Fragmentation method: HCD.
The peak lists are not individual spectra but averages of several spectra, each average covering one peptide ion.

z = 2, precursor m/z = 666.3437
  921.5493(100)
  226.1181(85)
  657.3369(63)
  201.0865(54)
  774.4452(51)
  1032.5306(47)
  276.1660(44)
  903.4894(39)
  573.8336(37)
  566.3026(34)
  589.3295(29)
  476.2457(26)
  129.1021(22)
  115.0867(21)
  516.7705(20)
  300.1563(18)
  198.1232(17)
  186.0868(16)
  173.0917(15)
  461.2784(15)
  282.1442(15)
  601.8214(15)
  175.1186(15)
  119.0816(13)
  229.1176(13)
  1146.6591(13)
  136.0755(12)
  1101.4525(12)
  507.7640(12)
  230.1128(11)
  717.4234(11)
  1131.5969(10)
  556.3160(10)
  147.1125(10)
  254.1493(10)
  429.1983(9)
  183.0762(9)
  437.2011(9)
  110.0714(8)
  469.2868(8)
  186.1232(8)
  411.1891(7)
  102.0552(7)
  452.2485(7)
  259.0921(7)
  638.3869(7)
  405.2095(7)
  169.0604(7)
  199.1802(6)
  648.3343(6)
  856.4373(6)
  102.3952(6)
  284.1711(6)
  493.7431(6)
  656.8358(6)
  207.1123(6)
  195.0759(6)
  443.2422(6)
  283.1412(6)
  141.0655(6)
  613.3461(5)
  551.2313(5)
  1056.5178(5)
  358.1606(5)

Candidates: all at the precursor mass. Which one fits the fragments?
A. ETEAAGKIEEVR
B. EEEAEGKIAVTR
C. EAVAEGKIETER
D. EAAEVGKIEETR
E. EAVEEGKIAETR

Best fit: E
Counting the matched b and y ions gives 2 for A, 5 for B, 9 for C, 8 for D and 19 for E.

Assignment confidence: near certain, 99%
Assignments: 102.0552 a1, 173.0917 a2, 175.1186 y1, 183.0762 b2-H2O, 186.1232 internal GK, 201.0865 b2, 229.1176 internal VE, 259.0921 internal EE, 276.1660 y2, 282.1442 b3-H2O, 300.1563 b3, 358.1606 internal VEE, 405.2095 y3, 411.1891 b4-H2O, 429.1983 b4, 443.2422 y8-H2O++, 452.2485 y8++, 476.2457 y4, 507.7640 y9-H2O++, 516.7705 y9++, 566.3026 y10++, 589.3295 y5, 601.8214 y11++, 657.3369 prec-H2O++, 717.4234 y6, 774.4452 y7, 856.4373 b8, 903.4894 y8, 1032.5306 y9, 1056.5178 b10, 1131.5969 y10